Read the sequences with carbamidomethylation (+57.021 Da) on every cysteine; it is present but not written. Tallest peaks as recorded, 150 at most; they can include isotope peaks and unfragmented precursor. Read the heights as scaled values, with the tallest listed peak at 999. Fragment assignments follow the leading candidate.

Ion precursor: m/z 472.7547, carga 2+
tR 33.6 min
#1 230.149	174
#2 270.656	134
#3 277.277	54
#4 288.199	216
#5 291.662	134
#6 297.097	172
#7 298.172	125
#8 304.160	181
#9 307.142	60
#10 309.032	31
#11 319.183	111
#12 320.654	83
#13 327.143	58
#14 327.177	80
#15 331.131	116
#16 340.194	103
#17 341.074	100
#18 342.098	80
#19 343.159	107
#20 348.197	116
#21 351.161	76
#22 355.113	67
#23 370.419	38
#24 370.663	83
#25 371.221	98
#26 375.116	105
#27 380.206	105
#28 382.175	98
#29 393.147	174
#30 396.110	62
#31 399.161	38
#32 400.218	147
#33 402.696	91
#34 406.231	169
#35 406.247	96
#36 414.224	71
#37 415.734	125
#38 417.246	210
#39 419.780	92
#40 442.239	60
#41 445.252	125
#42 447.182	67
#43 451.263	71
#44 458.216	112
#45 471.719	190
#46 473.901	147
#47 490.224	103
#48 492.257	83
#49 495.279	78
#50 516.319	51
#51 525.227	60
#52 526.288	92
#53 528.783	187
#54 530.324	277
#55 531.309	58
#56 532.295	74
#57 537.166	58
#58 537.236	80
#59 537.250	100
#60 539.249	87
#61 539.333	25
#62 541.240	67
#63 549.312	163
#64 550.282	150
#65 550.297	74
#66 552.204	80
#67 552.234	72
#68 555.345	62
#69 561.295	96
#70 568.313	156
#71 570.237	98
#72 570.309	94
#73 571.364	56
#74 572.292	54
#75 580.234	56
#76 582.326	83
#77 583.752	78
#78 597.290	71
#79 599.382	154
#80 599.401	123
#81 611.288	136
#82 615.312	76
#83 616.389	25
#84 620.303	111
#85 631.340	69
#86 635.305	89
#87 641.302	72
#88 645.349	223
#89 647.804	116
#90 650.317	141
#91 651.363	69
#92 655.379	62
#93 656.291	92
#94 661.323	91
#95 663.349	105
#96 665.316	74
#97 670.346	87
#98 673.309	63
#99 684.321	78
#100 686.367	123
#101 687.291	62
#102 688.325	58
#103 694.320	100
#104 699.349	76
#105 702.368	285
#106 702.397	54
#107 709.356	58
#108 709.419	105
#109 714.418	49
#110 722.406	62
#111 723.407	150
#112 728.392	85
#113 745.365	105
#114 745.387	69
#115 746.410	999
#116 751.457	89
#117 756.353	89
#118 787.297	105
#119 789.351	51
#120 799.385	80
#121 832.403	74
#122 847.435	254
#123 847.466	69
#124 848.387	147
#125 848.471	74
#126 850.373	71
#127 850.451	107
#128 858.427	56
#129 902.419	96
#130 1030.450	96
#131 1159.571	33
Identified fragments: y2 = 304.160, y3-NH3 = 400.218, y3 = 417.246, y4 = 530.324, y5 = 645.349, y6-H2O = 728.392, y6 = 746.410, y7 = 847.466, y7 13C = 848.471
ID: PTTDLLER, 0.99
Elemental formula: C40H69N11O15 | Calculated mass: 943.4975 Da | Explained intensity: 16% | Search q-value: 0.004 | Taxon: Caulobacter vibrioides | Cleavage: one end was not made by the enzyme | Order not shown by the fragments: E7-R8

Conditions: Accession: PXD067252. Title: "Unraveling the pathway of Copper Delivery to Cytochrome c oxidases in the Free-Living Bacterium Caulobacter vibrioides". Sample species: Caulobacter vibrioides NA1000. Conditions of this sample: strain: NA1000; material: whole cells. The peptides result from digestion with trypsin. The mass spectrometer used for acquisition was timsTOF Pro.